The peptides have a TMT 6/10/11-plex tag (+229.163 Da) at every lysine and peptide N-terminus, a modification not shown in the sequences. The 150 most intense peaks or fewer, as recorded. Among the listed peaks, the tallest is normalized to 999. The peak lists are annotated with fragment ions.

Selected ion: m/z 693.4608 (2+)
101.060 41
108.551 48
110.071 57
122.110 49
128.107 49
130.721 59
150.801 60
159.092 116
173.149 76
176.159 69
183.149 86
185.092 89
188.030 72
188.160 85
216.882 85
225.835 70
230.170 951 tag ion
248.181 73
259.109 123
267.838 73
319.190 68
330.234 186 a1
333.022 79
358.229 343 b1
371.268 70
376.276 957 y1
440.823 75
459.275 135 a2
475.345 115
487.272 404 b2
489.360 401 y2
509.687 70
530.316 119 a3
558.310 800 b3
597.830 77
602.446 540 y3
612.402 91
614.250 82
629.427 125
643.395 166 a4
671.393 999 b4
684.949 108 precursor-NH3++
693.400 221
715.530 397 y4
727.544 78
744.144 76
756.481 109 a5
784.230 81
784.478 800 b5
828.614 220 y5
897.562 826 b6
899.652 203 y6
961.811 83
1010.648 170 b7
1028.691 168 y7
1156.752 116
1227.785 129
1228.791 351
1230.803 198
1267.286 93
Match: QEALILIK [very strong, 99%]
Monoisotopic mass: 1384.9059 Da
Precursor error: +0.8 ppm
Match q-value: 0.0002
Residues the ladder does not order: none

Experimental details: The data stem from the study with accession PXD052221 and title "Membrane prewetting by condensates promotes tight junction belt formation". Source organism: Canis lupus familiaris. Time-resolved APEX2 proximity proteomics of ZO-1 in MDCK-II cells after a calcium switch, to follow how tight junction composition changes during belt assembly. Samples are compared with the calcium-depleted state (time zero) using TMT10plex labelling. The sample: strain: MDCK-II. enzyme=trypsin. What were the spectra measured on? Orbitrap Fusion Lumos.